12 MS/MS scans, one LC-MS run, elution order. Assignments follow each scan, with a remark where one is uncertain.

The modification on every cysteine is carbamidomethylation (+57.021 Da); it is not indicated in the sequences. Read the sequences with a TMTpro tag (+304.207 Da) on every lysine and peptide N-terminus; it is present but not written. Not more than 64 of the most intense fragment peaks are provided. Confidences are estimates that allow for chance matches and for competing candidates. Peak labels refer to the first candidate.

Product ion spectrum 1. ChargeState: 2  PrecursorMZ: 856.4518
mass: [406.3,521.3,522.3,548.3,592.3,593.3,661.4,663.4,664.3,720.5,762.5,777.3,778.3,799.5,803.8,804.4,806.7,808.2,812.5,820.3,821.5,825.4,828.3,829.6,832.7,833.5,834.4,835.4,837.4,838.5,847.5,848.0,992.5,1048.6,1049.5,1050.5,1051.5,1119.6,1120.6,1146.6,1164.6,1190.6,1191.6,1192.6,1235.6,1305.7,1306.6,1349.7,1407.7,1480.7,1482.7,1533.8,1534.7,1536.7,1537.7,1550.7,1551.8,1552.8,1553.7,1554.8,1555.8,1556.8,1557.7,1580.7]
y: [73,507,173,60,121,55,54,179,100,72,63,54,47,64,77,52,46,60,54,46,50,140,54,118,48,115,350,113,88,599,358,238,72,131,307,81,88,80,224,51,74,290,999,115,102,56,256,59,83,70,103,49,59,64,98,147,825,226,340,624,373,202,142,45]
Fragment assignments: 406.3 b1, 521.3 b2, 522.3 b2 13C, 548.3 y5, 592.3 b3, 593.3 b3 13C, 661.4 y6, 663.4 b4, 664.3 b4 13C, 720.5 b5, 762.5 y7, 777.3 b6, 833.5 y8, 1048.6 y11, 1119.6 y12, 1146.6 b10-NH3, 1190.6 y13, 1305.7 y14, 1407.7 a13, 1536.7 b14
Sequence: TDAAGGTATLANSTR picked at isotope +1 (very strong, 99%)
Protein's organism: Streptomyces formicae | Precursor neutral mass: 1710.889 Da (M+1 peak) | Order taken from the database: A11-T14

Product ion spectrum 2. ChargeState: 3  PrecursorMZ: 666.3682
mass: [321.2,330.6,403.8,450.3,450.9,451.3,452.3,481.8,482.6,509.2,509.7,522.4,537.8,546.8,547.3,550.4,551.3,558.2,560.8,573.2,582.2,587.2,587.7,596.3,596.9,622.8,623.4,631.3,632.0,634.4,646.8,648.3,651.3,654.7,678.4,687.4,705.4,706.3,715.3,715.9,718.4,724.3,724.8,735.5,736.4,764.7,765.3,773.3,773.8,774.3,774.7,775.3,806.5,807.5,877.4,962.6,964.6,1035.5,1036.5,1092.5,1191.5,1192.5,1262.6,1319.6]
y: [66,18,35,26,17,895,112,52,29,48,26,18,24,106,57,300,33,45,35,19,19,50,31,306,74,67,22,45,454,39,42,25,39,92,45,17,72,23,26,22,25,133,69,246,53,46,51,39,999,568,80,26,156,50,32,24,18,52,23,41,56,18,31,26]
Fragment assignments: 403.8 y5++, 451.3 y1, 452.3 y1 13C, 481.8 y7++, 537.8 b10-H2O++, 546.8 b10++, 547.3 b3, 550.4 y2, 551.3 y2 13C, 560.8 y9++, 587.2 b11-H2O++, 596.3 b11++, 622.8 b12-H2O++, 632.0 b12++, 634.4 b4, 646.8 y11++, 651.3 b13-H2O++, 678.4 y3, 705.4 b5, 706.3 b5 13C, 715.3 b14-H2O++, 718.4 y4-NH3, 724.3 b14++, 735.5 y4, 736.4 y4 13C, 773.8 b15++, 806.5 y5, 807.5 y5 13C, 877.4 b7, 962.6 y7, 1035.5 b9, 1036.5 b9 13C, 1092.5 b10, 1191.5 b11, 1192.5 b11 13C, 1262.6 b12, 1319.6 b13
Sequence: GGQSAN(deam)GSAGVAGQVK (strong, 95%)
Precursor mass error: -0.3 ppm | Protein's organism: Streptomyces formicae | Precursor neutral mass: 1996.083 Da | Order taken from the database: G1-Q3, N6-G7, S8-A9

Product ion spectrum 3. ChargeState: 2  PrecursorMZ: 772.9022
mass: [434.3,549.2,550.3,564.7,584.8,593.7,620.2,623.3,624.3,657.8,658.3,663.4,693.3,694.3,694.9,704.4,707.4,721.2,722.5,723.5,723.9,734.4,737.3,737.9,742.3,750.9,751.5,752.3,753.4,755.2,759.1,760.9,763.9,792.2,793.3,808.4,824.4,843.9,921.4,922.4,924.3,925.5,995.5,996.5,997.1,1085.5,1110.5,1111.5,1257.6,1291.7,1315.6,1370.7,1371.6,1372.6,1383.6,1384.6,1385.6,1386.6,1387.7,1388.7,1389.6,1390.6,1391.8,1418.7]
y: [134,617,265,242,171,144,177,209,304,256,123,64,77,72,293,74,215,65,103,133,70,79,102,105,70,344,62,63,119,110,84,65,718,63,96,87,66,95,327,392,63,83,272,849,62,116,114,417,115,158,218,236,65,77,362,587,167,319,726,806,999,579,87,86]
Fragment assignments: 434.3 b1, 549.2 b2, 550.3 b2 13C, 620.2 b3, 623.3 y5, 693.3 a4, 721.2 b4, 734.4 y6-H2O, 752.3 y6, 792.2 b5, 921.4 b6, 924.3 y8, 995.5 y9, 1110.5 y10
Sequence: EDATAEYTALR picked at isotope +1 (very strong, 99%)
Protein's organism: Streptomyces formicae | Precursor neutral mass: 1543.790 Da (M+1 peak) | Order taken from the database: Y7-R11

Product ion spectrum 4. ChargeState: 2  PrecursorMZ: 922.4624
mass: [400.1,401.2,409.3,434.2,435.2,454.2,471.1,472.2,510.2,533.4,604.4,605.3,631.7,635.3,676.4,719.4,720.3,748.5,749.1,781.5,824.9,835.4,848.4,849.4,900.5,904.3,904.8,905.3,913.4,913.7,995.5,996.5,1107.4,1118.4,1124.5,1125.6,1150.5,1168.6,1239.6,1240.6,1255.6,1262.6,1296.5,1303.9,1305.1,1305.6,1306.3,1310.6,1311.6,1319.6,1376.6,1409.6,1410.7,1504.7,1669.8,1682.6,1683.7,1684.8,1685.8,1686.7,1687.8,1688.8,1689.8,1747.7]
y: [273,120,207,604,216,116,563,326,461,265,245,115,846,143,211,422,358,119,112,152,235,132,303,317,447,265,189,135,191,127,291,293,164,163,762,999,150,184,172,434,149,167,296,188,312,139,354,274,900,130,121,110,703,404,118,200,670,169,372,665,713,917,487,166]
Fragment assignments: 434.2 b1, 435.2 b1 13C, 533.4 b2, 604.4 b3, 605.3 b3 13C, 719.4 b4, 748.5 y7, 848.4 b5, 849.4 y8, 913.4 p-H2O++, 995.5 b6, 996.5 y9, 1107.4 y10-H2O, 1125.6 y10, 1240.6 y11, 1311.6 y12, 1410.7 y13, 1669.8 b13
Sequence: EVADEFTASTGQQ(deam)R (weak, 45%); alternatively EVADEFTASTGQ(deam)QR (very weak, 35%); alternatively EVADEFTASTGQQR picked at isotope +1 (very weak, 5%)
The extra dalton could be deamidation or an isotope peak.
Protein's organism: Streptomyces formicae | Precursor neutral mass: 1842.910 Da

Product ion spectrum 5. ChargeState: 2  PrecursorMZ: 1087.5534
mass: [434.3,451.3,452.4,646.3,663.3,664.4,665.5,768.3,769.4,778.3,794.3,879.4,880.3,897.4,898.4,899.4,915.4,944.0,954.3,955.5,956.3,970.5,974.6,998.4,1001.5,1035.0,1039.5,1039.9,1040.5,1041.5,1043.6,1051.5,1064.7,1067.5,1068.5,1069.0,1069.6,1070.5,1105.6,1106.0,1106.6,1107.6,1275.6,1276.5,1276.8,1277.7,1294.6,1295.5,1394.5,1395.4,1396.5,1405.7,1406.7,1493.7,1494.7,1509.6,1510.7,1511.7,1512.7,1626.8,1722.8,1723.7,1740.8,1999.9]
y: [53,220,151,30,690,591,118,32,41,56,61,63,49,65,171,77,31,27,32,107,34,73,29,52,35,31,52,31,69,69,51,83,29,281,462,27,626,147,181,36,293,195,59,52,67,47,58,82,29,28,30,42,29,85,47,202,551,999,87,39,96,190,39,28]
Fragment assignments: 451.3 y1, 663.3 y3, 769.4 b4, 778.3 y4, 879.4 y5, 898.4 b5, 899.4 b5 13C, 955.5 b6, 956.3 b6 13C, 1040.5 a7, 1051.5 b7-NH3, 1068.5 b7, 1105.6 y7, 1275.6 y9, 1276.5 y9 13C, 1294.6 b9, 1493.7 b11-NH3, 1494.7 b11-NH3 13C, 1510.7 b11, 1722.8 b13
Sequence: EN(deam)GYEGLPETDPDK picked at isotope +1 (strong, 90%)
Protein's organism: Streptomyces formicae | Precursor neutral mass: 2173.092 Da (M+1 peak) | Order taken from the database: E1-Y4, P8-E9, P12-D13

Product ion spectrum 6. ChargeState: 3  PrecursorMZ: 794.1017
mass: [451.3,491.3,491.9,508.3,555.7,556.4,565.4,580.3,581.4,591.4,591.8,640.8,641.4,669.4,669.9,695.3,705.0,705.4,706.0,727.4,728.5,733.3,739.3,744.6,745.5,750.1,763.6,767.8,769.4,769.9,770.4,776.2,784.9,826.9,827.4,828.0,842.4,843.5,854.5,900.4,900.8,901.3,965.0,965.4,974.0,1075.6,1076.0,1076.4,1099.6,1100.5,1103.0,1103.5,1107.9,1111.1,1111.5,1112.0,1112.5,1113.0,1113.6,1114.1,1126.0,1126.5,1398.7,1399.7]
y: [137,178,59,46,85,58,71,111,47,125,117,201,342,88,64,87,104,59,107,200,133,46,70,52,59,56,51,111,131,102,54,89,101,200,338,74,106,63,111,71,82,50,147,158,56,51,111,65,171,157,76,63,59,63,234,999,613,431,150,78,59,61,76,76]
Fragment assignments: 451.3 y1, 491.3 b3++, 555.7 b4++, 580.3 y2, 581.4 y2 13C, 591.4 b5++ or y8-NH3++, 640.8 b6++, 669.4 b7++, 705.0 b8++, 727.4 y3, 769.4 b9++, 827.4 b10++, 842.4 y4, 843.5 y4 13C, 900.8 b11++, 1099.6 y7, 1398.7 y10, 1399.7 y10 13C
Sequence: EKDEAVGAEDFEK picked at isotope +1 (very strong, 99%)
Protein's organism: Streptomyces formicae | Precursor neutral mass: 2379.283 Da (M+1 peak) | Order taken from the database: E1-D3, A5-V6

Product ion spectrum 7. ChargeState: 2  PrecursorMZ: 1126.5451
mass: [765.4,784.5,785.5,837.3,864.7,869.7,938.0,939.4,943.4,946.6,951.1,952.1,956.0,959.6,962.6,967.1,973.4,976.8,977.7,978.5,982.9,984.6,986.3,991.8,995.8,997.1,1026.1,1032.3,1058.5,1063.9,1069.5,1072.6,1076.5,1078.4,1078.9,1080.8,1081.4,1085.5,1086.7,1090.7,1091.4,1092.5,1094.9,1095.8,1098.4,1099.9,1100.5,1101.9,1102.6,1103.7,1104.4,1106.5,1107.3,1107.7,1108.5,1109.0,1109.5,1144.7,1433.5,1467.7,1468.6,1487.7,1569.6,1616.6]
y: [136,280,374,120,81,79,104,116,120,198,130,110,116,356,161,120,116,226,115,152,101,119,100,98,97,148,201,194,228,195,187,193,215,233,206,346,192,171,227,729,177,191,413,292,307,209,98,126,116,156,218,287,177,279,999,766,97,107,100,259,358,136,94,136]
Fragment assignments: 765.4 b4, 784.5 y7, 1091.4 b7-H2O, 1468.6 b10, 1487.7 y13, 1569.6 b11, 1616.6 y14
Sequence: SEDEASWN(deam)EDTPQAVLR (very weak, 25%); alternatively SEDEASWNEDTPQAVLR picked at isotope +1 (very weak, 10%); alternatively none of these (moderate, 65%)
The extra dalton could be deamidation or an isotope peak.
Precursor neutral mass: 2251.076 Da

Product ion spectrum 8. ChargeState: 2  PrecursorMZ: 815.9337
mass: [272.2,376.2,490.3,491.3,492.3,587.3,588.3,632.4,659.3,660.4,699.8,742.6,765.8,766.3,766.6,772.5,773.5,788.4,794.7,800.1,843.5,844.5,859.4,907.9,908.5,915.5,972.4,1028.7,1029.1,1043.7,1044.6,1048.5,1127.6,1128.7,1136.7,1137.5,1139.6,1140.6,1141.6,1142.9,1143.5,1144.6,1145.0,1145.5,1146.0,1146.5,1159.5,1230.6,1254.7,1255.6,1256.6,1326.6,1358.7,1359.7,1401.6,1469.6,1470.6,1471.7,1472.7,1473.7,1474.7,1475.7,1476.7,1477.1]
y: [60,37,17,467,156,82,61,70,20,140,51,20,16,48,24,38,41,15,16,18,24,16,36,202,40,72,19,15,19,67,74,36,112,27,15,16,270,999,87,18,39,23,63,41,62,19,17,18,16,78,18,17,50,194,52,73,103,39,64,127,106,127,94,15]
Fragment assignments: 272.2 y2, 376.2 b1, 491.3 b2, 492.3 b2 13C, 587.3 y4, 659.3 b4, 772.5 b5, 843.5 b6, 844.5 b6 13C, 1043.7 b8, 1139.6 y10, 1358.7 b10
Sequence: ADPALAAEWEPR picked at isotope +1 (very strong, 99%)
Protein's organism: Streptomyces formicae | Precursor neutral mass: 1629.853 Da (M+1 peak) | Order taken from the database: P3-A4, A7-E8, W9-E10, P11-R12

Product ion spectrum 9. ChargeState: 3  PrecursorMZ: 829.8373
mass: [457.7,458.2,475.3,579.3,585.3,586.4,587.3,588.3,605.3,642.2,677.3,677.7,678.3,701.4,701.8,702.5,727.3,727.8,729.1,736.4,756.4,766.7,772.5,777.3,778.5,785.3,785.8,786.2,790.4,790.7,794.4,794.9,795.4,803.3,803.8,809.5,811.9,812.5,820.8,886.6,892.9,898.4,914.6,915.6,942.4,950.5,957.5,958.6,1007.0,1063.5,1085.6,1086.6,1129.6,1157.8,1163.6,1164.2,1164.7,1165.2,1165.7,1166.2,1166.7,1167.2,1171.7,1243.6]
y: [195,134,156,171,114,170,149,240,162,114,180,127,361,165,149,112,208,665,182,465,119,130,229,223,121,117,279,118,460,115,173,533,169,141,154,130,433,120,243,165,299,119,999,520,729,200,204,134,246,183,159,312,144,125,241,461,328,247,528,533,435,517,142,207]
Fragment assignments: 475.3 b2, 586.4 y8++, 588.3 b3, 701.4 b4 or y10++, 772.5 b5, 886.6 b6, 914.6 y5, 915.6 y5 13C, 950.5 y15++, 957.5 b7, 958.6 b7 13C, 1085.6 b8, 1171.7 y8
Sequence: AVLLANAQTEGTVPPLKR picked at isotope +1 (very strong, 99%)
Protein's organism: Streptomyces formicae | Precursor neutral mass: 2486.490 Da (M+1 peak) | Order taken from the database: A1-V2, L4-A5, T9-E10, G11-V13, P14-R18

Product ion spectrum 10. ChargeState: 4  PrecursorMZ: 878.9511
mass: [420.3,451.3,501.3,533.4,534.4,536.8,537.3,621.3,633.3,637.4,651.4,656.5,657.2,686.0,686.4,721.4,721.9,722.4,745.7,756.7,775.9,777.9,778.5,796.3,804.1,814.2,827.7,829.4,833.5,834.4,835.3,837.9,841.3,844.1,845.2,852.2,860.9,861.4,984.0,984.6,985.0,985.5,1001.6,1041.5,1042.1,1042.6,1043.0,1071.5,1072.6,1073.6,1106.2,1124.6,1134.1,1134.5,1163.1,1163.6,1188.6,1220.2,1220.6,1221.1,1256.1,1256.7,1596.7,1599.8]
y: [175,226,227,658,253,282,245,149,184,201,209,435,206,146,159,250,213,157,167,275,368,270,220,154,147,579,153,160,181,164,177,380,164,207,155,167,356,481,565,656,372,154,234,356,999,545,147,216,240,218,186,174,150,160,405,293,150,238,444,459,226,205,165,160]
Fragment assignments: 420.3 b1, 451.3 y1, 533.4 b2, 534.4 b2 13C, 637.4 y3, 656.5 y12+++, 686.0 y7++, 721.4 y8++, 756.7 y15+++, 775.9 y16+++, 777.9 y9++, 814.2 y17+++, 837.9 y18+++, 984.0 y12++, 1001.6 b6, 1041.5 y13++, 1071.5 b17++, 1072.6 b7, 1134.5 y15++, 1163.1 y16++, 1220.2 y17++, 1256.1 y18++
Sequence: DLPDQQADGGQDPWELAEDGKDAK picked at isotope +2 (strong, 90%); alternatively DLPDQQADGGQ(deam)DPWELAEDGKDAK picked at isotope +1 (very weak, 10%)
The extra dalton could be deamidation or an isotope peak.
Protein's organism: Streptomyces formicae | Precursor neutral mass: 3511.775 Da (M+2 peak) | Order taken from the database: P3-Q6, G10-Q11, P13-E15, E18-K21, D22-A23

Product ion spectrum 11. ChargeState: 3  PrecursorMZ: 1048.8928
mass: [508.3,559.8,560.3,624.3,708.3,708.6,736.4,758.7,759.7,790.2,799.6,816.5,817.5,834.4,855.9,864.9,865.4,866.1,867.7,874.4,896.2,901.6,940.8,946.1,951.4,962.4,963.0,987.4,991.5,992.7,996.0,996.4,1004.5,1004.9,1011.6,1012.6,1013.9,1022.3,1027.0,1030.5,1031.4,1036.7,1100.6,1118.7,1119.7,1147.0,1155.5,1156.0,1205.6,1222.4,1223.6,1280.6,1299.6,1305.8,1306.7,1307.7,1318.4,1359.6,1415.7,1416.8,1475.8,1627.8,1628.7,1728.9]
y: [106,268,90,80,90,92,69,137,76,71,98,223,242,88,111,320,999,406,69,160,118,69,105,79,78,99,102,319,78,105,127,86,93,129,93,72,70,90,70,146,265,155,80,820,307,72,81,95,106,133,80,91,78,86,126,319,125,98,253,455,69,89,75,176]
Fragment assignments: 508.3 y2, 559.8 y8++, 624.3 y9++, 708.6 y11++, 736.4 y4, 758.7 y12++, 816.5 b5, 855.9 b14-H2O++, 864.9 b14++, 865.4 y5, 987.4 y16++, 1004.5 y7-NH3 or b17-H2O++, 1100.6 y8-H2O, 1118.7 y8, 1119.7 y8 13C, 1155.5 y20-H2O++, 1222.4 y21++, 1299.6 b10, 1415.7 y11, 1627.8 b13, 1628.7 b13 13C, 1728.9 b14
Sequence: LLAVDPGAEEAEQTPAEPGVELDGK picked at isotope +1 (very strong, 99%)
Protein's organism: Streptomyces formicae | Precursor neutral mass: 3143.657 Da (M+1 peak) | Order taken from the database: L1-V4, P6-E9, A11-Q13, P15-A16, P18-V20, L22-D23, G24-K25

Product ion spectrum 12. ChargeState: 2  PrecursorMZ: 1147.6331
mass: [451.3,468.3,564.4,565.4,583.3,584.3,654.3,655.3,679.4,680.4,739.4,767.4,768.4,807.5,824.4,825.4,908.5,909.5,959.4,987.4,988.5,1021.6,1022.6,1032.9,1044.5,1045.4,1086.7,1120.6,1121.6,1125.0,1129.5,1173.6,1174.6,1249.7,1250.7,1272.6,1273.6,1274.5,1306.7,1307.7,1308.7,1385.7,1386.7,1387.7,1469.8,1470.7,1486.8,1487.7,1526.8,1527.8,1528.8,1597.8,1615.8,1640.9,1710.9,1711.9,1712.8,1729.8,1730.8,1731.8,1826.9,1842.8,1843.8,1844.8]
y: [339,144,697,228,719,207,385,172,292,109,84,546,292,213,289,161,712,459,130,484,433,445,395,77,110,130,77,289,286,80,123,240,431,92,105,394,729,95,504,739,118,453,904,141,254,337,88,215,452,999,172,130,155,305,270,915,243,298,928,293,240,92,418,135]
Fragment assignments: 451.3 y1, 468.3 b1, 564.4 y2, 565.4 y2 13C, 583.3 b2, 584.3 b2 13C, 654.3 b3, 655.3 b3 13C, 679.4 y3, 680.4 y3 13C, 739.4 a4, 767.4 b4, 768.4 b4 13C, 807.5 y4, 824.4 b5, 825.4 b5 13C, 908.5 y5, 909.5 y5 13C, 959.4 a6, 987.4 b6, 1021.6 y6, 1044.5 b7, 1120.6 y7, 1173.6 b8, 1249.7 y8, 1272.6 b9, 1306.7 y9, 1385.7 b10, 1469.8 y10, 1486.8 b11, 1526.8 y11, 1597.8 b12-NH3, 1710.9 y13, 1711.9 b13-H2O, 1729.8 b13, 1842.8 b14
Sequence: YDALGYGEVITQDLK picked at isotope +1 (very strong, 99%)
Protein's organism: Streptomyces formicae | Precursor neutral mass: 2293.252 Da (M+1 peak) | Order taken from the database: none

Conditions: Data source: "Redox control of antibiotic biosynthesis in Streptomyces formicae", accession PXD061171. The sample originates from Streptomyces formicae. Conditions of this sample: material: whole-cell biomass; medium: SFM agar; time: 5 days growth. The peptides result from digestion with trypsin. Mass spectrometer: Orbitrap Eclipse. Fragmentation method: CID. Low-resolution MS/MS; allow 0.5 m/z on fragment masses.